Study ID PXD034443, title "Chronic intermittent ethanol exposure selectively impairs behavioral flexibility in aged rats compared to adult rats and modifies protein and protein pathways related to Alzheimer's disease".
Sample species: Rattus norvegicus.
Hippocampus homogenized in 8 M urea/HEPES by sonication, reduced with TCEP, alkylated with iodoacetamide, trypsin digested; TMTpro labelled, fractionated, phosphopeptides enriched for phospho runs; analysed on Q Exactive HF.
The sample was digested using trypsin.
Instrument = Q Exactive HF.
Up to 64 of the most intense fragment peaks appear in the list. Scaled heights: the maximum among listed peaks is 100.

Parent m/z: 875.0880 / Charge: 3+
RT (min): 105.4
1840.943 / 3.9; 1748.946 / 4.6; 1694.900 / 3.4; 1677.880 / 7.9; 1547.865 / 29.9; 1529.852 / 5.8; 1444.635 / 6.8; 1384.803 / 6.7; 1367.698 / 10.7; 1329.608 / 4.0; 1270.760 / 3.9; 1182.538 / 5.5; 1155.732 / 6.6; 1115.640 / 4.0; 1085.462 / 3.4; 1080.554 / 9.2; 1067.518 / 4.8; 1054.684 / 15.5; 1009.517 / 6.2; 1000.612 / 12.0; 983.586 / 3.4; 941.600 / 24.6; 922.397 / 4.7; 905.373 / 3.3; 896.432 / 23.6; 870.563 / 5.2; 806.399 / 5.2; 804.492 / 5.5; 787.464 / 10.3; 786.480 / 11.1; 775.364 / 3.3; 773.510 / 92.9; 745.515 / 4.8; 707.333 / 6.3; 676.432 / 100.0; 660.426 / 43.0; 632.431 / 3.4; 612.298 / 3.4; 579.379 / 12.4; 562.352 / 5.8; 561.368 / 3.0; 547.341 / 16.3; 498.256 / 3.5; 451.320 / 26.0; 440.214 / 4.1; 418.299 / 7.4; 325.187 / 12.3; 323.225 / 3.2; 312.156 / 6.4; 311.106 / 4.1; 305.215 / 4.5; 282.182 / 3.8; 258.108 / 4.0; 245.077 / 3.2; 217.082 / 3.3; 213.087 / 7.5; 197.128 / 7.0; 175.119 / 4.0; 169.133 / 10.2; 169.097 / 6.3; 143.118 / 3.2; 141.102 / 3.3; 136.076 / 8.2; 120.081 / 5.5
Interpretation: [TMTpro]-YSEPDLAVDFDNFVC[Carbamidomethyl]C[Carbamidomethyl]LVR
Assignment confidence: 90%
Also possible: -
Mods: a TMTpro tag on the N-terminus, carbamidomethylation on C15 and carbamidomethylation on C16
Elemental formula: C110[13C]7H176N26[15N]2O36S2
Calculated monoisotopic mass: 2622.2419 Da
Mass error: +0.1 ppm
Explained intensity: 14%
Organism: Rattus norvegicus
Precursor neutral mass: 2622.242 Da
Residues the ladder does not order: Y1-D5, N12-F13, C15-V18
Peak identities: 175.119 y1 +R, 707.333 y5, 806.399 y6 +V, 1067.518 y8 +NF, 1182.538 y9 +D, 1329.608 y10 +F, 1444.635 y11 +D, 896.432 b5, 1009.517 b6 +L, 1080.554 b7 +A, 120.081 F immonium, 136.076 Y immonium, 305.215 cleaved tag